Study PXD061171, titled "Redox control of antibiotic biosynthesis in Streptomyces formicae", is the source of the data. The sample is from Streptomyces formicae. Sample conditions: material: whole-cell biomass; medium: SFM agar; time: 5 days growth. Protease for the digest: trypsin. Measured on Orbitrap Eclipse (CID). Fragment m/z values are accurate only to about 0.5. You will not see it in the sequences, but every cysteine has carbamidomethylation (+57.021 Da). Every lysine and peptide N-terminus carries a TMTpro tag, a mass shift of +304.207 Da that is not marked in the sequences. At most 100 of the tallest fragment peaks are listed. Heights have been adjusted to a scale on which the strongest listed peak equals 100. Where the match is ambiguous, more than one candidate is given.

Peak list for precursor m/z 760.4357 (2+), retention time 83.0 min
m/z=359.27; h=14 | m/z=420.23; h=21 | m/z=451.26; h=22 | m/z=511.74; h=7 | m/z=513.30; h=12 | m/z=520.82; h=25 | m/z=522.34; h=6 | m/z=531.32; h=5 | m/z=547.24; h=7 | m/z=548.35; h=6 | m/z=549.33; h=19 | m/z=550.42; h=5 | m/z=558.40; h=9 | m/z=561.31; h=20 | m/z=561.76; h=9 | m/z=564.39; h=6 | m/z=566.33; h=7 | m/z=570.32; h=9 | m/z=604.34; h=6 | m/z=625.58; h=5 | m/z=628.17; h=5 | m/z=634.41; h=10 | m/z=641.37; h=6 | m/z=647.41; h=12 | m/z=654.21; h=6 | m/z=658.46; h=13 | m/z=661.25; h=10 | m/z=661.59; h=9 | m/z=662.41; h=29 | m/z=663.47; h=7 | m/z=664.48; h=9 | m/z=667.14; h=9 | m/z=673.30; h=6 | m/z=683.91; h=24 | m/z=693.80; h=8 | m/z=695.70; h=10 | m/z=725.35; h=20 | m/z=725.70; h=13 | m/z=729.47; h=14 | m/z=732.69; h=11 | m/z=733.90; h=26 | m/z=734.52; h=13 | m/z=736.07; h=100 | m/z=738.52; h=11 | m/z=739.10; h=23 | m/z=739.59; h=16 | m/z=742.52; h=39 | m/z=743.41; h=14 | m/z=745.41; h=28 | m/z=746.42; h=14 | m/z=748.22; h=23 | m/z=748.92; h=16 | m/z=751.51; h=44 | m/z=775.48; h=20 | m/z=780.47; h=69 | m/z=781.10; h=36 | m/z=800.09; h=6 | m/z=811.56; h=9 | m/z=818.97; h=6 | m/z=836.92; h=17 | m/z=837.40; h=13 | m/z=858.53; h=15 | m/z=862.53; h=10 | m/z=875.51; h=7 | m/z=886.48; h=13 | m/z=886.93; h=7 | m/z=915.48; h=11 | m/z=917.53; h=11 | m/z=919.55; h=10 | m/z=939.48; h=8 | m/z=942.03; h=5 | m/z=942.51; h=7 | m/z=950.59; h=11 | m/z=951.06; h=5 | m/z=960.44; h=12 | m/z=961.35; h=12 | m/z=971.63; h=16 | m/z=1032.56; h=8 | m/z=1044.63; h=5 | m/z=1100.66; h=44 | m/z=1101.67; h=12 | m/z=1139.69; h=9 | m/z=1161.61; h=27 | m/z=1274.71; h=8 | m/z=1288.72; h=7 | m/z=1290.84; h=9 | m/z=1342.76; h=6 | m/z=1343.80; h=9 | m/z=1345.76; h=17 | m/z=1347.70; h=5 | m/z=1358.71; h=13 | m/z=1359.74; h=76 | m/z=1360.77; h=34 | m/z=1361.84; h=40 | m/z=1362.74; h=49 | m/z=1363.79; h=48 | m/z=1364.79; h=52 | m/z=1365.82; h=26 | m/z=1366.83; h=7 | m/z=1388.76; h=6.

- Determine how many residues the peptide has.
  Its length is 11 residues.

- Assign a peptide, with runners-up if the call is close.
  DELISGLELAR
Probability: 0.99

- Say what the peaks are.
  359.27 = y3+ | 420.23 = b1+ | 531.32 = b2-H2O+ | 549.33 = b2+ | 550.42 = b2+ iso1 | 634.41 = a3+ | 641.37 = y6-NH3+ | 658.46 = y6+ | 662.41 = b3+ | 663.47 = b3+ iso1 | 745.41 = y7+ | 746.42 = y7+ iso1 | 751.51 = precursor-H2O++ | 775.48 = b4+ | 858.53 = y8+ | 862.53 = b5+ | 919.55 = b6+ | 971.63 = y9+ | 1032.56 = b7+ | 1100.66 = y10+ | 1101.67 = y10+ iso1 | 1161.61 = b8+ | 1274.71 = b9+ | 1345.76 = b10+